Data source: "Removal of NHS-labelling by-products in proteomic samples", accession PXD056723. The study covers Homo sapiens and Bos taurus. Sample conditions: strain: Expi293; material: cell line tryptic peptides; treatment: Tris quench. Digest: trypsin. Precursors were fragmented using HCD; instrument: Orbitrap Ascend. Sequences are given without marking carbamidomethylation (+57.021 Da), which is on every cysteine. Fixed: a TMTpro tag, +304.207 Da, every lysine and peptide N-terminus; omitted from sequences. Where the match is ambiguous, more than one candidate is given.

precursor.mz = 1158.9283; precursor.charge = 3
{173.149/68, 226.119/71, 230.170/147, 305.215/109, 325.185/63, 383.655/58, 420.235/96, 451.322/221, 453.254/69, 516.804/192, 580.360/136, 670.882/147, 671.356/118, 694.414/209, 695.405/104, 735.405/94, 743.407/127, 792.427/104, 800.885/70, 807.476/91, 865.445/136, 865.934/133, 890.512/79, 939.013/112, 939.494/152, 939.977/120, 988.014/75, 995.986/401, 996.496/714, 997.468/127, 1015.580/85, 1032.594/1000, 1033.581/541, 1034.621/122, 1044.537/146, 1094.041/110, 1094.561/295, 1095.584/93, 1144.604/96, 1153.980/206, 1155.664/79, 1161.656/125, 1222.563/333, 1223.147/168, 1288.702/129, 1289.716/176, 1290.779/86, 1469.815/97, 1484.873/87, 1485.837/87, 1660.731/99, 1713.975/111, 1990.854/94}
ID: DMEKLDEMEFNPVQQPQLNEK (almost certain)
Modifications: only the fixed ones
Theoretical neutral mass: 3473.7992 Da
Bonds covered: 12 of 20
Order not fixed by the main ion series: M2-D6, M8-E9, F10-N11, P16-Q17
Annotated peaks: cleaved tag = 305.215 | int. PVQ = 325.185 | b1 = 420.235 | y1 = 451.322 | y6 2+ = 516.804 | y2 = 580.360 | b6 2+ = 670.882 | y3 = 694.414 | b7 2+ = 735.405 | y4 = 807.476 | b9 2+ = 865.445 | b11 2+ = 995.986 | b11 2+ isotope = 996.496 | y6-NH3 = 1015.580 | y6 = 1032.594 | b12 2+ = 1044.537 | b13 2+ = 1094.041 | b4-NH3 = 1095.584 | y8 = 1288.702 | y8 isotope = 1289.716